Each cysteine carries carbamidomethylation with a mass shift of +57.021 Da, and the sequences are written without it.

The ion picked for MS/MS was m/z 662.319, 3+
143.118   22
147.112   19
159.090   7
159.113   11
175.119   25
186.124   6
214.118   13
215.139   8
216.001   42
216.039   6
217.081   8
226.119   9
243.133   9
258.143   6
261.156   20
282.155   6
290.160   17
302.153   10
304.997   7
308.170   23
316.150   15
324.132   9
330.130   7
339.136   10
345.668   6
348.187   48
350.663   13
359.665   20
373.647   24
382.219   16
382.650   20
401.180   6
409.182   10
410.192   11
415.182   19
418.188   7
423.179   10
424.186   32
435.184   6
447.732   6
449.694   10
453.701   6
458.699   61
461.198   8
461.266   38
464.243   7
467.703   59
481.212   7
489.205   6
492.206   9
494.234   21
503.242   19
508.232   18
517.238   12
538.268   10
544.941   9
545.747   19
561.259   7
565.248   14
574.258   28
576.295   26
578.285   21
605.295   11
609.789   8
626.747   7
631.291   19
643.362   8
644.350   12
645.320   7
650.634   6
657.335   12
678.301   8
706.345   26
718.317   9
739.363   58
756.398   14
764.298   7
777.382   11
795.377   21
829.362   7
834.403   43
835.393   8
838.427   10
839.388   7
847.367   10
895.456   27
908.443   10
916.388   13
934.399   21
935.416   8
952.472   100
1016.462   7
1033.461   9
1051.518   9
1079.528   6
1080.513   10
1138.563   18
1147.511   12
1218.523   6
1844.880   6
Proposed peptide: no peptide assigned
Precursor neutral mass: 1983.935 Da

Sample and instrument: The digestion used trypsin. Data were collected with HCD fragmentation on Q Exactive HF-X.